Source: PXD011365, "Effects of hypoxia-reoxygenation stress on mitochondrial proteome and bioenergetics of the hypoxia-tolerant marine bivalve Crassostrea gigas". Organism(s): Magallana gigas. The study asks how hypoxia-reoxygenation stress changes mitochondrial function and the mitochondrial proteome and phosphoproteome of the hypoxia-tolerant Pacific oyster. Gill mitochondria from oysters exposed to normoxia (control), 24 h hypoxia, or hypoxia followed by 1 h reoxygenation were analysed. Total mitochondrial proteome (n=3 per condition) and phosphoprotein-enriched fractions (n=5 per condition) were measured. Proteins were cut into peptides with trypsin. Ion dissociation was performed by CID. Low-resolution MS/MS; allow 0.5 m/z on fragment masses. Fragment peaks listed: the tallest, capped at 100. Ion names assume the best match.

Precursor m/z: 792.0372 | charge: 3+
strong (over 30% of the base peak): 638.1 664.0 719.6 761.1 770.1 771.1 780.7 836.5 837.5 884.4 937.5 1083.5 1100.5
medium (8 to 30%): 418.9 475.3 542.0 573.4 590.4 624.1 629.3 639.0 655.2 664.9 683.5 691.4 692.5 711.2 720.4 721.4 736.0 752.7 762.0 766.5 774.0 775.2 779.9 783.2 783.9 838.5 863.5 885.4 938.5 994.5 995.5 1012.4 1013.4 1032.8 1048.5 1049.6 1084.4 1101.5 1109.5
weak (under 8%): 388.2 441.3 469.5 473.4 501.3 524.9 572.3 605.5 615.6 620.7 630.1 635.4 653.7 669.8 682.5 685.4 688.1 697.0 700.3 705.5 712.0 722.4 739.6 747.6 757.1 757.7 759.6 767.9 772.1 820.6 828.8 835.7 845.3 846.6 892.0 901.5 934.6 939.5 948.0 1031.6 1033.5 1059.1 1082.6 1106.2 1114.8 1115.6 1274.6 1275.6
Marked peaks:
mz,ion
836.5,y7
418.9,y7^2
937.5,y8
1100.5,y9
664.0,y11^2
948.0,y16^2
934.6,b7
1048.5,b8
573.4,b9^2
1274.6,b10
638.1,b10^2
719.6,b11^2
770.1,b12^2
761.1,b12-H2O^2
837.5,y7 13C
938.5,y8 13C
1049.6,b8 13C
1101.5,y9 13C
1275.6,b10 13C
ID: (cam)-WVHPEIDNPEYTPDSNLYK
Est. probability: 40%
Other candidates: WVH(cam)PEIDNPEYTPDSNLYK, probability 25%; WVHPEID(cam)NPEYTPDSNLYK, probability 20%
Positional isomers that this scan does not fully resolve.